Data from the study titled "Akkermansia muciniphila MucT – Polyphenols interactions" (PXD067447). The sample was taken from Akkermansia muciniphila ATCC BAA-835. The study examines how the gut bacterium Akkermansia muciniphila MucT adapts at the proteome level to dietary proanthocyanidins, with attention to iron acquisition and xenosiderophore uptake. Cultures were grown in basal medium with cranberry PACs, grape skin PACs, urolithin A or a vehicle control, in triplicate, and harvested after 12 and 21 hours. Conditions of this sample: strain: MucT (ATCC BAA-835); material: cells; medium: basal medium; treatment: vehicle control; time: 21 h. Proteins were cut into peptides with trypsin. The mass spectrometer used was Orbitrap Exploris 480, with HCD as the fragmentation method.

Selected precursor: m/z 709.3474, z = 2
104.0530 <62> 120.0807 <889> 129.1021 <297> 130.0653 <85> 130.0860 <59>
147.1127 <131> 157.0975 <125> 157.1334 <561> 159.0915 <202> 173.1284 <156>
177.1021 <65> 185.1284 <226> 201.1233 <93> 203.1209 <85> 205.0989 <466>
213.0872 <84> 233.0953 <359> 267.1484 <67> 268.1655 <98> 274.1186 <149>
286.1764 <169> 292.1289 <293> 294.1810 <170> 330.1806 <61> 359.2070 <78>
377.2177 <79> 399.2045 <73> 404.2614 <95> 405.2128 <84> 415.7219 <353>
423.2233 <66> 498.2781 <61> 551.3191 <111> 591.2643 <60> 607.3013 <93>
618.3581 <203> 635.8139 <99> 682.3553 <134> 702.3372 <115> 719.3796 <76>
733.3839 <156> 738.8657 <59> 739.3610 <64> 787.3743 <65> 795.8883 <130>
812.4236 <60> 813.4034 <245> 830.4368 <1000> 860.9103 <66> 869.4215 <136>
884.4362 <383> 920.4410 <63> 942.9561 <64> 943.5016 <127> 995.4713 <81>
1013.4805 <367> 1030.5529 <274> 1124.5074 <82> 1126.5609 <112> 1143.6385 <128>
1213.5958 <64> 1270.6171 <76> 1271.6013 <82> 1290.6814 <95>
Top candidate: FGSLEAMMKEFK [0.99]
Elemental formula: C64H100N14O18S2
Intensity explained: 46%
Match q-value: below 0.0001
Protein match: Superoxide dismutase (Amuc_1592, B2ULM5)
Organism: Akkermansia muciniphila
Order not shown by the fragments: none
What each peak is: 104.05 is immonium M; 120.08 is immonium F; 129.10 is y1-H2O; 130.09 is y1-NH3; 147.11 is y1; 173.13 is internal-SL-CO; 177.10 is a2; 201.12 is internal-SL; 205.10 is b2; 274.12 is b3-H2O; 292.13 is b3; 294.18 is y2; 377.22 is a4; 405.21 is b4; 423.22 is y3; 551.32 is y4; 607.30 is y10++; 635.81 is y11++; 682.36 is y5; 813.40 is y6; 884.44 is y7; 995.47 is b9; 1013.48 is y8; 1124.51 is b10; 1126.56 is y9; 1213.60 is y10; 1270.62 is y11
Further peaks fit a co-eluting peptide: ALTMVPAGKIHDKEEANWNFFLSLPDVDRTK/5 at m/z 709.37, with 185.13 is b2; 286.18 is b3; 404.26 is y3; 618.36 is y5; 733.38 is y6; 830.44 is y7; 1030.55 is y9; 1143.64 is y10